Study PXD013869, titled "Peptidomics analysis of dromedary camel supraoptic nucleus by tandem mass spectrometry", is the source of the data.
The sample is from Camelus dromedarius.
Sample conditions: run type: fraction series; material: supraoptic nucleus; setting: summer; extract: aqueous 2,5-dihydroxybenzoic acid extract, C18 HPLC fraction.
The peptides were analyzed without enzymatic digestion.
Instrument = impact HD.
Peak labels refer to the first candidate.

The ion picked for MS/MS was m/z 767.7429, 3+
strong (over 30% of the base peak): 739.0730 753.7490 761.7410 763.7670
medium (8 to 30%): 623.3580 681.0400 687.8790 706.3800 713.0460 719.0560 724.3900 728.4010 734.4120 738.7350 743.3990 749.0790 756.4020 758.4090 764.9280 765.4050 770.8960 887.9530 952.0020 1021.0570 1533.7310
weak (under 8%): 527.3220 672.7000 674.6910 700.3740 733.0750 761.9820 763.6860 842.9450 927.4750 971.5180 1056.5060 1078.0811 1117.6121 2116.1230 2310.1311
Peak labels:
927.4750: y7
1056.5060: y8
770.8960: y13^2
887.9530: y15^2
952.0020: y16^2
672.7000: y17^3
706.3800: y18^3
738.7350: y19^3
527.3220: b5
1117.6121: b11
623.3580: b12^2
687.8790: b13^2
842.9450: b15^2
971.5180: b17^2
1021.0570: b18^2
1078.0811: b19^2
761.7410: precursor-H2O^3
Putative peptide: SPTIKPHPTASKEYFEKVNQ - 0.99
Modifications: none; Elemental formula: C104H161N27O32; Monoisotopic mass: 2300.1801 Da; Error: +11.6 ppm; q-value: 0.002; Protein: Thioredoxin-dependent peroxide reductase, mitochondrial (Cadr_000009616, A0A5N4DJB9); Protein positions: 238-257; Species: Camelus dromedarius; Observed mass: 2300.207 Da; Order not fixed by the main ion series: P6-H7, P8-S11, Y14-F15, E16-K17